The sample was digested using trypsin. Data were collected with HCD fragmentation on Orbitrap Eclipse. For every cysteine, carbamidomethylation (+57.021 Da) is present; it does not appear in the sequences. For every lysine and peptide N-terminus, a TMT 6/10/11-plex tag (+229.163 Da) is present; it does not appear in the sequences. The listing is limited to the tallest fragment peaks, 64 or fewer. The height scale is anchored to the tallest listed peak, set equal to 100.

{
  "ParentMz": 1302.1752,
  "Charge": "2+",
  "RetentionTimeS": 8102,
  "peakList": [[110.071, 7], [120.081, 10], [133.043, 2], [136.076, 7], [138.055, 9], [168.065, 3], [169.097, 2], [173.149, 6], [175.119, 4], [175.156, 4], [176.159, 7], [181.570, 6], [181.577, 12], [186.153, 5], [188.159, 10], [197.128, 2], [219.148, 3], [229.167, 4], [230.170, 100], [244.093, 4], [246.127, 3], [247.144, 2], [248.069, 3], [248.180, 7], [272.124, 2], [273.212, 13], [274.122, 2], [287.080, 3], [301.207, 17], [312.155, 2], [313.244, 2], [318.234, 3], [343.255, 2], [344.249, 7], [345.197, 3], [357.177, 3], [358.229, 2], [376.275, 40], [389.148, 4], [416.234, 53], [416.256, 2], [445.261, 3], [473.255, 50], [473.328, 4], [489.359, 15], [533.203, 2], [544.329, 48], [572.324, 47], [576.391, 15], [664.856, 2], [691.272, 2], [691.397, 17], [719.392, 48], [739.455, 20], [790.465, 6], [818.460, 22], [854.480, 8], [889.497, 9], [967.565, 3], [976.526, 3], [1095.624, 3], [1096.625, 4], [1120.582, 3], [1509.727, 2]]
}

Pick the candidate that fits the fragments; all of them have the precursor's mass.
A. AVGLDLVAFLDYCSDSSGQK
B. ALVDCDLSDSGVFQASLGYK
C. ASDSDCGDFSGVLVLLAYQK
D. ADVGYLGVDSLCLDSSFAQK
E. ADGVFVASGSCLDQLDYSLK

ADGVFVASGSCLDQLDYSLK, choice E. Looking at matched b and y ions, we get 2 for A, 2 for B, 2 for C, 4 for D and 16 for E.

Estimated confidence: 99%
Annotated peaks:
ion	m/z
imm F	120.08
imm C(cam)	133.04
imm Y	136.08
int(VF-CO)	219.15
whole tag	230.17
int(DQ)	244.09
int(CL-CO)	246.13
int(VF)	247.14
int(SC)	248.07
int(DGV)	272.12
a1+	273.21
int(CL)	274.12
b1+	301.21
int(LDQ)	357.18
y1+	376.28
int(CLD)	389.15
b2+	416.23
a3+	445.26
b3+	473.26
y2+	489.36
a4+	544.33
b4+	572.32
y3+	576.39
a5+	691.40
b5+	719.39
y4+	739.46
a6+	790.47
b6+	818.46
y5+	854.48
b7+	889.50
y6+	967.57
b8+	976.53
y7+	1095.62
y7+ 13C	1096.63
b10+	1120.58